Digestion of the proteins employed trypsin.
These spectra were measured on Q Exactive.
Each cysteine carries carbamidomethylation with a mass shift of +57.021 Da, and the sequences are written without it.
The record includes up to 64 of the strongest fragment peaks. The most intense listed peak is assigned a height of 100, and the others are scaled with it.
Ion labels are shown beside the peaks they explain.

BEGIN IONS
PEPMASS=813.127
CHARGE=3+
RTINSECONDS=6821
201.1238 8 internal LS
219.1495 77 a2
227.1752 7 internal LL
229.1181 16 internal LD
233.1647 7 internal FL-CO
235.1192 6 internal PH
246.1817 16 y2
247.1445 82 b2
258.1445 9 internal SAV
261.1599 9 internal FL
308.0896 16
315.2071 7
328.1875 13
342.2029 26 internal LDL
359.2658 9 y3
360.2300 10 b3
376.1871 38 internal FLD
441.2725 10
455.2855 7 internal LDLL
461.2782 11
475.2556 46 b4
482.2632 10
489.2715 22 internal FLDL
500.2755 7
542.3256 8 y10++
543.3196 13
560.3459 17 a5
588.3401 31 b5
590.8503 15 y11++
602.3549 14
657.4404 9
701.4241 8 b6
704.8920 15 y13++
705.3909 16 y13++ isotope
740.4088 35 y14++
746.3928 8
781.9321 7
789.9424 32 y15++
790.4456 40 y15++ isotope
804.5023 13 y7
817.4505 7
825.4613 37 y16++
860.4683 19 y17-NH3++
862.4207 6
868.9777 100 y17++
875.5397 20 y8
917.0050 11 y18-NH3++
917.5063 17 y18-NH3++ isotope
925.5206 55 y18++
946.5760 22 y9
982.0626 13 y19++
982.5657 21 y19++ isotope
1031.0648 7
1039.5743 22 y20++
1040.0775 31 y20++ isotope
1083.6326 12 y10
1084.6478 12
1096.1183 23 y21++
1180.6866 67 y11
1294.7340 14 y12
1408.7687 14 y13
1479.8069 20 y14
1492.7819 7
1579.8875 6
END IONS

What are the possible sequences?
{"VFLDLLSAVANNPHAAFGLQLVK": "99%"}

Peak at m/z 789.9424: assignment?
The peak at m/z 789.9424 belongs to y15++, i.e. the last 15 residues (VANNPHAAFGLQLVK), charge 2+.

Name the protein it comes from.
Putative vitellogenin-2 (A0A4D5RGL4, Ixodes scapularis), residues 386 to 408.

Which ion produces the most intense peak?
For m/z 868.9777, the assignment is y17++: the last 17 residues (SAVANNPHAAFGLQLVK), charge 2+.

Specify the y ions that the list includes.
y2, y3, y7, y8, y9, y10, y11, y12, y13, y14, y15, y16, y17, y18, y19, y20 and y21.